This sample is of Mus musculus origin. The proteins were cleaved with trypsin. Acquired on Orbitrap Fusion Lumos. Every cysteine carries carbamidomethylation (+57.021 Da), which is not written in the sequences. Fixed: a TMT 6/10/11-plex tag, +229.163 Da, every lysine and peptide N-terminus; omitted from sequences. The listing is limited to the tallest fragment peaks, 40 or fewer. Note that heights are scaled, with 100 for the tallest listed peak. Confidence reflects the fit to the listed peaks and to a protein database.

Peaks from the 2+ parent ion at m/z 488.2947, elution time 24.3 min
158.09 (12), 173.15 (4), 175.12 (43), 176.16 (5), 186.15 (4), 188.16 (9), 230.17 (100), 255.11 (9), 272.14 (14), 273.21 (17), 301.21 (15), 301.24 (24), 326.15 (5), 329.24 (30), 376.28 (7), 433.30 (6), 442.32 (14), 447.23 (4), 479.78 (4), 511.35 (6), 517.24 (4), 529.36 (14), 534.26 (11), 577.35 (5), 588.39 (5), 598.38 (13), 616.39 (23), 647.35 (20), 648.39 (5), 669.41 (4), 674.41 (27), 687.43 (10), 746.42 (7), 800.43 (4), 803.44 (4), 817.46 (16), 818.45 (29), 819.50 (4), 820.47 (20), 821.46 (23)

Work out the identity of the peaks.
y1 +R 175.12; y4 +SAN 447.23; y5 +S 534.26; y6 +I 647.35; b1 +V 329.24; b2 +I 442.32; b3 +S 529.36; b4 +S 616.39; b5 +A 687.43; y1-NH3 158.09; y2-NH3 272.14; y5-NH3 517.24; b3-H2O 511.35; b4-H2O 598.38; b5-H2O 669.41; a1 301.24; a4 588.39; p-NH3^2 479.78; cleaved tag 230.17

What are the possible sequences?
VISSANR (0.99)

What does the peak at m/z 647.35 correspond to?
The m/z 647.35 peak is y6, meaning the last 6 residues (ISSANR), charge 1+.